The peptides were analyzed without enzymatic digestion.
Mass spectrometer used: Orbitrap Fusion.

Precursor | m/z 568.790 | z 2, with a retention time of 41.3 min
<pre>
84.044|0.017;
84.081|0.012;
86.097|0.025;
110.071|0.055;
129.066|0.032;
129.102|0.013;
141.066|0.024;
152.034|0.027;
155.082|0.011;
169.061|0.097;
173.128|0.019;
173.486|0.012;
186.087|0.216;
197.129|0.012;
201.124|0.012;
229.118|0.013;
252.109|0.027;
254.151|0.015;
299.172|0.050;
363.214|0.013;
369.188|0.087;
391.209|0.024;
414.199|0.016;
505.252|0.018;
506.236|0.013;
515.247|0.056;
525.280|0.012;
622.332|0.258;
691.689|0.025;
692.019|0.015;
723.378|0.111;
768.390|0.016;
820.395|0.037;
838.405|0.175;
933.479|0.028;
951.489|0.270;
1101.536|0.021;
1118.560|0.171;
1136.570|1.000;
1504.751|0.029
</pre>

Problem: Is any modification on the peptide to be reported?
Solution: No.

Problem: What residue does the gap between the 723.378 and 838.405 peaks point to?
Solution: They sit 115.027 apart, and that matches aspartate (D) (residue mass 115.027).

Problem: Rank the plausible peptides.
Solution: GQLDTPGVHNV - 99%

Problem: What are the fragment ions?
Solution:
84.044: imm(Q-17)
86.097: imm(L/I)
110.071: imm(H)
155.082: internal PG
169.061: b2-17
186.087: b2
201.124: internal LD-28
229.118: internal LD
252.109: internal HN
254.151: internal PGV
299.172: b3
369.188: y3
391.209: internal PGVH
414.199: b4
505.252: internal PGVHN
515.247: b5
525.280: y5
622.332: y6
723.378: y7
768.390: b8
820.395: y8-18
838.405: y8
933.479: y9-18
951.489: y9
1136.570: precursor

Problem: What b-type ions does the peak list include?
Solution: b2, b3, b4, b5 and b8.

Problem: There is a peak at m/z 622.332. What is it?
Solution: m/z 622.332: y6, the last 6 residues (PGVHNV), charge 1+.

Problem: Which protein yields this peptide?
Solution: Mini-chromosome maintenance complex-binding protein (MCMBP, Q9BTE3), residues 466 to 476.